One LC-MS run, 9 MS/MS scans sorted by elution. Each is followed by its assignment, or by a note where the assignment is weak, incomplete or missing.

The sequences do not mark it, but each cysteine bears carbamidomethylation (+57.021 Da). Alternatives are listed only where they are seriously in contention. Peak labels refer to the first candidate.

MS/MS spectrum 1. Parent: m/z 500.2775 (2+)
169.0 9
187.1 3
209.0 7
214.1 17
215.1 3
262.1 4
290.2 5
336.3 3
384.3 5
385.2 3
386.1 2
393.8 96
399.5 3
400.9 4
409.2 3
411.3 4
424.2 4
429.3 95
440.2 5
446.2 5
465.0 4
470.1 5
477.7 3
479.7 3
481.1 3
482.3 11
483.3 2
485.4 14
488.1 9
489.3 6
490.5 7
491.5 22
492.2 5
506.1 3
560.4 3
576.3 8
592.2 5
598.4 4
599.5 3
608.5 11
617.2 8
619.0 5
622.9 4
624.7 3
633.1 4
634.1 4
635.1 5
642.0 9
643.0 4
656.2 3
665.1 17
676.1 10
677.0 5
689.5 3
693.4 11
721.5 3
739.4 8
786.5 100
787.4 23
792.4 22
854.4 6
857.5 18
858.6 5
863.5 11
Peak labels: y2 +DK 262.1, y4 +NI 489.3, y5 +S 576.3, y6 +L 689.5, y7 +P 786.5, y7^2+ 393.8, y8 +A 857.5, y8^2+ 429.3, b3 +AAA 214.1, b5 +PL 424.2, b8-NH3 721.5, p-H2O^2+ 491.5, y7 isotope 787.4, y8 isotope 858.6
Putative IDs:
#1 AAAPLSNIDK (99%)

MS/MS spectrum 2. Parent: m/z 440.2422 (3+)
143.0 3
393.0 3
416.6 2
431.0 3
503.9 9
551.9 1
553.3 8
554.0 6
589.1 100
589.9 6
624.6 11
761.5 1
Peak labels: y8^2+ 503.9, y9^2+ +V 553.3, y10^2+ +A 589.1, y10^3+ 393.0, y11^2+ +A 624.6, b2 +AA 143.0, y7-H2O^2+ 431.0
Putative IDs:
#1 AAAVQEFDRLAK (90%)

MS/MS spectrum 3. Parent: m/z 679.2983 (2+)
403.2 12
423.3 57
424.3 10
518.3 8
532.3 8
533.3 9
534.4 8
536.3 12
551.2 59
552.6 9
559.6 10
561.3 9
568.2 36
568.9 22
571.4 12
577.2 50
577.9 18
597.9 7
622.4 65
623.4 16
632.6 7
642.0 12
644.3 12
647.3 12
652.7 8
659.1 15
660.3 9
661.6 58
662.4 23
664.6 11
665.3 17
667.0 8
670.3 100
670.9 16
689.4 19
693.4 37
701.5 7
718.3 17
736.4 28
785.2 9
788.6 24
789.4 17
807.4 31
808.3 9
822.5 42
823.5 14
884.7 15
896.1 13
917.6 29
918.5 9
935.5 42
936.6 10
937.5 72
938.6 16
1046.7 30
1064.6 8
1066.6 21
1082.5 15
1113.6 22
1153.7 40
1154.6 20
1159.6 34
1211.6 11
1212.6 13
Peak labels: y3 +FEK 423.3, y4 +Q 551.2, y5 +A 622.4, y6 +A 693.4, y7 +E 822.5, y8 +D 937.5, y9 +E 1066.6, y10 +S 1153.7, y10^2+ 577.2, b5 536.3, b6 +E 665.3, b7 +A 736.4, b8 +A 807.4, b9 +Q 935.5, b10 +F 1082.5, b11 +E 1211.6, y4-H2O 533.3, b4-H2O 403.2, b5-H2O 518.3, b6-H2O 647.3, b7-H2O 718.3, b10-H2O 1064.6, p-H2O^2+ 670.3, y3 isotope 424.3, y5 isotope 623.4, b8 isotope 808.3, y7 isotope 823.5, b9 isotope 936.6, y8 isotope 938.6, y10 isotope 1154.6
Putative IDs:
#1 GFSEDEAAQFEK (99%)

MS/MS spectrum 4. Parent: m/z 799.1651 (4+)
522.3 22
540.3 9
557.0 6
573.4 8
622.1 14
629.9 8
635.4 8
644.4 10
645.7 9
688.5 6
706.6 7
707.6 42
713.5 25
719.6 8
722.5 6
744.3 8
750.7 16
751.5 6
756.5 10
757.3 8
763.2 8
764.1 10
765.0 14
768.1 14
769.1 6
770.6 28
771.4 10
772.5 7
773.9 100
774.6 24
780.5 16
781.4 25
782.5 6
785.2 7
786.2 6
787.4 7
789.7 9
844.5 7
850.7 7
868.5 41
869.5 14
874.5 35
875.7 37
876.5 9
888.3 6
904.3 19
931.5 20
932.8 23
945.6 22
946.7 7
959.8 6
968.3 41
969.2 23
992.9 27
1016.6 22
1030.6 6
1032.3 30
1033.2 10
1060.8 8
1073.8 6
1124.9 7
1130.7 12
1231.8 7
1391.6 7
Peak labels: y6 644.4, y8 +TE 874.5, y9 +A 945.6, y11 +GQ 1130.7, y12^2+ +Q 629.9, y15^2+ +GGA 722.5, b8 931.5, b9 +V 1030.6, b12^2+ +MIH 706.6, b15^2+ +QPL 875.7, b16^2+ +G 904.3, b17^2+ +G 932.8, b18^2+ +A 968.3, b19^2+ +Q 1032.3, b20^2+ +G 1060.8, b20^3+ 707.6, b21^2+ +Q 1124.9, b22^3+ +A 773.9, b28^3+ 992.9, y7-NH3 756.5, y15-H2O^2+ 713.5, b13^2+ or y16-NH3^2+ 770.6, y20^2+ or b29^3+ 1016.6, y9 isotope 946.7
Putative IDs:
#1 RYALPNSEVMIHQPLGGAQGQATEIEIAAK with an M+1 precursor (60%)
#2 RYALPNSEVMIHQ(+0.98)PLGGAQGQATEIEIAAK (20%)
#3 anything else (20%)
The 1 Da shift has two readings: isotope or deamidation.

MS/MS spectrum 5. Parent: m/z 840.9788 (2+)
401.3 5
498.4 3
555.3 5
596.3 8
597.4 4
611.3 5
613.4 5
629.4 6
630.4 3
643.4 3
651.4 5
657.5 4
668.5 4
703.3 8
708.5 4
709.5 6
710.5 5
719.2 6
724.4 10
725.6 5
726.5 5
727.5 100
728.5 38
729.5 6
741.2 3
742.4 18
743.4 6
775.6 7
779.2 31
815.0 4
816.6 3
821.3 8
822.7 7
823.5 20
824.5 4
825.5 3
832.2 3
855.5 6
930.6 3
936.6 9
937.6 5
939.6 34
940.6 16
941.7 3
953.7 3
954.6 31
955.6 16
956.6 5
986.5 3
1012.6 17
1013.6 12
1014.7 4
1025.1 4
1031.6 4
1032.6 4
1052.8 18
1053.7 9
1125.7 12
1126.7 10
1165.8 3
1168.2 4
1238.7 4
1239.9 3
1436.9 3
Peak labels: y3 +RIL 401.3, y5 +ND 630.4, y6 +P 727.5, y8 +VI 939.6, y9 +I 1052.8, y13^2+ 741.2, b6 629.4, b7 +I 742.4, b9 +VI 954.6, b13 1436.9, y5-NH3 613.4, y6-H2O 709.5, b6-H2O 611.3, b7-H2O 724.4, b9-H2O 936.6, b8-H2O or y7-NH3 823.5, p-H2O^2+ 832.2, b7-H2O isotope 725.6, y6 isotope 728.5, b7 isotope 743.4, b9-H2O isotope 937.6, y8 isotope 940.6, b9 isotope 955.6, y9 isotope 1053.7
Putative IDs:
#1 EAVDTLIVIPNDRIL (99%)

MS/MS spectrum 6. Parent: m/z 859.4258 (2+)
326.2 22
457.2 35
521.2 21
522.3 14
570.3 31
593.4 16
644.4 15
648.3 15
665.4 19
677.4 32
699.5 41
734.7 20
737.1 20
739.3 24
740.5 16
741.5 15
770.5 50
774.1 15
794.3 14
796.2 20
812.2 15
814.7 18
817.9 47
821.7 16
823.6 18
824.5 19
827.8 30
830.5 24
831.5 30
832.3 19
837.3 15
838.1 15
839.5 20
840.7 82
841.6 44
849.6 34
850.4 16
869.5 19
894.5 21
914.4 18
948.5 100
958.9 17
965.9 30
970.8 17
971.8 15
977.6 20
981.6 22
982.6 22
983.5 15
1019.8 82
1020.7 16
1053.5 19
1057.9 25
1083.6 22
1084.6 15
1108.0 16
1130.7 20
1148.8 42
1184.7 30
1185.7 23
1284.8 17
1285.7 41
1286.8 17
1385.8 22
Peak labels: y6 665.4, y9 +SPV 948.5, y10 +A 1019.8, y11 +E 1148.8, b3 +(+26.02)-ALD 326.2, b4 +M 457.2, b5 +L 570.3, b6 +E 699.5, b7 +A 770.5, b10 +SPV 1053.5, b13 +QGF 1385.8, b8-H2O 839.5, y10 isotope 1020.7
Putative IDs:
#1 (+26.02)-ALDMLEASPVQGFDAK (40%)
#2 anything else (60%)

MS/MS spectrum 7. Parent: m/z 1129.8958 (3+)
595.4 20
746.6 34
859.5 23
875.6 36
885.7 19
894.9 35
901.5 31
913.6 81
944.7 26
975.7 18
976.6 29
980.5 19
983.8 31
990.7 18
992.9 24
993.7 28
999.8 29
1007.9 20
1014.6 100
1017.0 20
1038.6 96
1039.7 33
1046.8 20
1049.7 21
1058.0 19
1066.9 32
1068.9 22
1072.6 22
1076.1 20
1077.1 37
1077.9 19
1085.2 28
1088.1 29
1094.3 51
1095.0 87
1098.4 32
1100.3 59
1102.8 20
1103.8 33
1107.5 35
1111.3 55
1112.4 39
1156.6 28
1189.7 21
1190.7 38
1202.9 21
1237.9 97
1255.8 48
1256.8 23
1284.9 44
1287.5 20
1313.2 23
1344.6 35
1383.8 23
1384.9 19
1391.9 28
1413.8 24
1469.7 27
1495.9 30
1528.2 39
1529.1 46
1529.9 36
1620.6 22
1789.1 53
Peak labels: y5 595.4, y11 1156.6, y12 +V 1255.8, y19^2+ 992.9, y22^2+ +FFV 1189.7, y23^2+ +P 1237.9, y25^2+ +NV 1344.6, y29^2+ 1529.1, b9 913.6, b20^2+ 1066.9, b29^2+ 1528.2, b17-H2O^2+ 901.5, b20-H2O^2+ 1058.0, b28-H2O^2+ 1469.7, y24^2+ or b12-NH3 1287.5, y12 isotope 1256.8
Putative IDs:
#1 TETGLVVNVPFFVN(+0.98)EGDTLVVNTSDGSYVSRA (55%)
#2 TETGLVVNVPFFVNEGDTLVVN(+0.98)TSDGSYVSRA (20%)
#3 anything else (25%)
The fragments leave the site open.

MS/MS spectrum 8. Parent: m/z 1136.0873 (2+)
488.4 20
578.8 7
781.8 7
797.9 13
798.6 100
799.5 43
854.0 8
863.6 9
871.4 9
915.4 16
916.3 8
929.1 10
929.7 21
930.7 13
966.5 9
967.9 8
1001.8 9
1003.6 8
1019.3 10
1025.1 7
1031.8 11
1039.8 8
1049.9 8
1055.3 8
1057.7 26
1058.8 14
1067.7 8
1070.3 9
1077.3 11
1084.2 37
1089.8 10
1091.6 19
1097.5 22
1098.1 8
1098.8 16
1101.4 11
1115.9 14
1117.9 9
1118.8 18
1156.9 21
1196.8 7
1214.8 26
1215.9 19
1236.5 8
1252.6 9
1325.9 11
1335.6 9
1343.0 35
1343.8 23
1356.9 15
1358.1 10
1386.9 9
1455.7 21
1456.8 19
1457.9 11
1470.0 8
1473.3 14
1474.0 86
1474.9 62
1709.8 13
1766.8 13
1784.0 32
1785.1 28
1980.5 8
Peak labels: y5 488.4, y9 798.6, y10 +M 929.7, y11 +Q 1057.7, y12 +V 1156.9, y14 +SI 1356.9, y15 +L 1470.0, b9 915.4, b11 +SI 1115.9, b12 +V 1214.8, b13 +Q 1343.0, b14 +M 1474.0, b18 1784.0, b20 +PV 1980.5, y9-NH3 781.8, y11-H2O 1039.8, b11-NH3 1098.8, b12-H2O 1196.8, b13-NH3 1325.9, y9 isotope 799.5, b9 isotope 916.3, y10 isotope 930.7, y11 isotope 1058.8, b12 isotope 1215.9, b13 isotope 1343.8, b14 isotope 1474.9
Putative IDs:
#1 ALNGMDSLLSIVQMPGGVPVATT (90%)

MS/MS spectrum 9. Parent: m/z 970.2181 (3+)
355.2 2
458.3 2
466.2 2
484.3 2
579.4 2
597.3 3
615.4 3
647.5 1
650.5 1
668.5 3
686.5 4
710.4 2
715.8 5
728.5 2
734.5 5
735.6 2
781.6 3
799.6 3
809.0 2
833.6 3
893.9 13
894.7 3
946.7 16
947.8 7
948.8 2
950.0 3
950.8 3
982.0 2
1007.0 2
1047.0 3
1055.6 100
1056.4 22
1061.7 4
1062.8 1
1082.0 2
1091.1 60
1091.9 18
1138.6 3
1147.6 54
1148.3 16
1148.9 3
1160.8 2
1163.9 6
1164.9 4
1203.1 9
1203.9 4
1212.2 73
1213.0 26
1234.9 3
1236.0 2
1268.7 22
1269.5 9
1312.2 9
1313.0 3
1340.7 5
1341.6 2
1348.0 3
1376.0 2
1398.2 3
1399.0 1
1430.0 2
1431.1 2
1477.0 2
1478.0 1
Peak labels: y17^2+ 893.9, y20^2+ +PLI 1055.6, y21^2+ +A 1091.1, y22^2+ +L 1147.6, y23^2+ +E 1212.2, y24^2+ +I 1268.7, y25^2+ +S 1312.2, y26^2+ +G 1340.7, y27^2+ +N(+0.98) 1398.2, b6 615.4, b7 +L 728.5, y22-H2O^2+ 1138.6, y23-H2O^2+ 1203.1, b4-H2O 355.2, b6-H2O 597.3
Putative IDs:
#1 LN(+0.98)GSIELAPLIGLADRIVDIVSTGQ(+0.98)TLK (90%)

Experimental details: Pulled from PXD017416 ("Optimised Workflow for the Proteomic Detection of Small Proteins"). The sample analysed here came from Bacillus subtilis subsp. subtilis str. 168. Experimental condition: strain: 168 trp+; material: cells (intracellular proteins); extract: Lys-C digest; method: LTQ Orbitrap Elite, CID. Fragment ions were generated by CID. MS2 resolution: low (0.5 m/z tolerance).